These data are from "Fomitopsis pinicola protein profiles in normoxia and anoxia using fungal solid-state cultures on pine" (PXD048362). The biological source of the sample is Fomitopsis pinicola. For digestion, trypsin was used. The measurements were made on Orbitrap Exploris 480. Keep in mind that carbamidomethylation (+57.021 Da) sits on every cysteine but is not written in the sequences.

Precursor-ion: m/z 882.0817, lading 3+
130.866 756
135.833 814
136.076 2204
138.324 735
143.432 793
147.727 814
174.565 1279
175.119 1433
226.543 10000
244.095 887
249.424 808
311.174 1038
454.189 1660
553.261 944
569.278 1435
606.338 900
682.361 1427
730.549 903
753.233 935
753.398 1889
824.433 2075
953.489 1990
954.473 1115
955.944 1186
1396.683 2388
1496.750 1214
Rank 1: EGGIDVYWDNVGGESLEAALDAAHR (probable)
Modified residues: none | Molecular formula: C114H170N32O41 | Calculated mass: 2643.2201 Da | Bond coverage: 9 of 24 | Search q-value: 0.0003 | Observed mass: 2643.223 Da | Residues whose order the peaks leave open: E1-G3, I4-Y7, W8-V11, G12-L16, D21-H24
Annotated peaks:
136.076: imm(Y)
175.119: y1
244.095: b3
454.189: b5-H2O
553.261: b6-H2O
569.278: y5
682.361: y6
753.398: y7
824.433: y8
953.489: y9
955.944: y18^2
1396.683: y14